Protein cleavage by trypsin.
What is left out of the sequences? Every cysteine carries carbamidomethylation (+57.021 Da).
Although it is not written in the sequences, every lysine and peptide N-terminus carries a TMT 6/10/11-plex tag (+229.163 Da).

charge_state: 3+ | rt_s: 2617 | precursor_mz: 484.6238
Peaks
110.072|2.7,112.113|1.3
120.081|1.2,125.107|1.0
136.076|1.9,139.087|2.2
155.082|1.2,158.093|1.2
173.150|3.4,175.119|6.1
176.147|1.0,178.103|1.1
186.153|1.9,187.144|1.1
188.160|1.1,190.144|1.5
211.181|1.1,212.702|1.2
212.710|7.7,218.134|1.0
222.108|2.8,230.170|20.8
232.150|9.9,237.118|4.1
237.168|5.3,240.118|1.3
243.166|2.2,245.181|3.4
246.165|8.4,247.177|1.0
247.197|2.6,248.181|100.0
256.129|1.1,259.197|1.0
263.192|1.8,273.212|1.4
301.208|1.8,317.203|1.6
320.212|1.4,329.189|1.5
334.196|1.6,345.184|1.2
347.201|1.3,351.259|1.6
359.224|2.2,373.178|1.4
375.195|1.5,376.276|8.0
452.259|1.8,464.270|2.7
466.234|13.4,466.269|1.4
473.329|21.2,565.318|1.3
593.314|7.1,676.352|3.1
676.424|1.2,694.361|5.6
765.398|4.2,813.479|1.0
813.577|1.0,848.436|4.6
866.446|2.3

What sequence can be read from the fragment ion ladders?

The precursor is at m/z 484.6238, its charge is 3+, and its neutral mass is 1450.850 Da.

b ladder as read from the N-terminus, with a proton (1.007) as the base:
b1 301.208: +300.201 = A with the terminal +229.16
b2 464.270: +163.062 = Y
b3 593.314: +129.044 = E
b4 694.361: +101.047 = T
b5 765.398: +71.037 = A
b6 866.446: +101.048 = T
MH+ - H2O - last b ion: 567.40 = residues left unassigned

Result: AYETAT[567.40 Da], incomplete where a mass is shown.

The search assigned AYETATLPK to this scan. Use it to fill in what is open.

567.40: LPK[+229.1629], 567.395 by calculation
Its calculated mass is 1450.844 Da, and the precursor gives 1450.850.

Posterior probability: 99%
Fragment annotation: 136.076 = imm Y | 230.170 = intact tag | 237.168 = y(2)++ | 273.212 = a(1)+ | 301.208 = b(1)+ | 376.276 = y(1)+ | 464.270 = b(2)+ | 473.329 = y(2)+ | 565.318 = a(3)+ | 593.314 = b(3)+ | 676.352 = b(4)-H2O+ | 694.361 = b(4)+ | 765.398 = b(5)+ | 848.436 = b(6)-H2O+ | 866.446 = b(6)+